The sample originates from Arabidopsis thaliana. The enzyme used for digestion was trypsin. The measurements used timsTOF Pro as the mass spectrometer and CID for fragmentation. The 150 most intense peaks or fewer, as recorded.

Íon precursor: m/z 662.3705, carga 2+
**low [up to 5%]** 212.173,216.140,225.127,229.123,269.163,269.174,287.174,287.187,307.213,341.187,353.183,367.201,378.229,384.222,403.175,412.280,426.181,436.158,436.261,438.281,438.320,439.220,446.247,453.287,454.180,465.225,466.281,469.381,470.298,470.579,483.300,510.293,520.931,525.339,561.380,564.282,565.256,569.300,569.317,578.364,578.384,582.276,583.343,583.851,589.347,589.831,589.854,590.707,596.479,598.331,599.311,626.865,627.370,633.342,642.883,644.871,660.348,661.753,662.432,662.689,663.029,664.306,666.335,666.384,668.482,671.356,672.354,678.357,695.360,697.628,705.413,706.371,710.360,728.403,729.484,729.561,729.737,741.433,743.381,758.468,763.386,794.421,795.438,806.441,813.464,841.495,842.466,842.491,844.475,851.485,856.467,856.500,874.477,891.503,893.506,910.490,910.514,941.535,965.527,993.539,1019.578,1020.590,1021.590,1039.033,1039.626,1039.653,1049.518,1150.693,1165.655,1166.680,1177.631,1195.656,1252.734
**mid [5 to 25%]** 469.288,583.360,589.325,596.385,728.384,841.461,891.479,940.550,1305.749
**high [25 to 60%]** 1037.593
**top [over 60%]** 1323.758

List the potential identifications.
  ASKPVLGSDHGKK - 0.99

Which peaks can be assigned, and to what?
ion	m/z
b3-H2O	269.16
b3	287.17
b4-NH3	367.20
b4	384.22
y4	469.29
b5	483.30
y10-H2O++	510.29
int. PVLGSD	569.30
b6-H2O	578.36
y11++	583.34
b12++	589.33
b12++ 13C	589.83
b6	596.39
y12++	626.87
y12++ 13C	627.37
y6	671.36
y7-H2O	710.36
y7	728.38
y8	841.46
y8 13C	842.47
y10-H2O	1019.58
y10-H2O 13C	1020.59
y10	1037.59
b11	1049.52
y11	1165.66
b12	1177.63
y12	1252.73